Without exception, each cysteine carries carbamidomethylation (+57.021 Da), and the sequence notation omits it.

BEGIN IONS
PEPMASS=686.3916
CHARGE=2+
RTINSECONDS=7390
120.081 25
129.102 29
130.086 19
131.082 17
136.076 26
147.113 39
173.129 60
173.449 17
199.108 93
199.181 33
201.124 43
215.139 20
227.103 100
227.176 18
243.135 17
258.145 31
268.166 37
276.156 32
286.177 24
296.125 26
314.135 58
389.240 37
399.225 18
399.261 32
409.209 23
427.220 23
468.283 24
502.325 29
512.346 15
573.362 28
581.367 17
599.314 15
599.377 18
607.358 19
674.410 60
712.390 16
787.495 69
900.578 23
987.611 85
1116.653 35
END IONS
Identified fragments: 129.102 y1-H2O, 130.086 y1-NH3, 131.082 a2, 147.113 y1, 258.145 y2-H2O, 268.166 internal ITA-H2O, 276.156 y2, 286.177 internal ITA, 296.125 internal PES-H2O, 314.135 internal PES, 389.240 y3, 399.261 internal IITA, 427.220 internal PESI, 502.325 y4, 573.362 y5, 607.358 y11^2, 674.410 y6, 787.495 y7, 900.578 y8, 987.611 y9, 1116.653 y10
Candidate sequences:
  GTPESIITALIEK (high, 99%)
Modifications: none; Formula: C61H106N14O21; Calculated mass: 1370.7657 Da; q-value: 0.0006; Neutral mass: 1370.769 Da; Order not shown by the fragments: G1-T2

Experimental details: Species of origin: Fusobacterium nucleatum subsp. nucleatum ATCC 23726. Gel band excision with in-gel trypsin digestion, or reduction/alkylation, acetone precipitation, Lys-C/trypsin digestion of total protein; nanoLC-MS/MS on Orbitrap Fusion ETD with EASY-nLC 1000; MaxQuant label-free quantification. Conditions of this sample: strain: ATCC 23726; material: cells; genome: NZ_CP028109.1. Proteolytic enzyme: trypsin. Instrument = Orbitrap Fusion; fragmentation = HCD.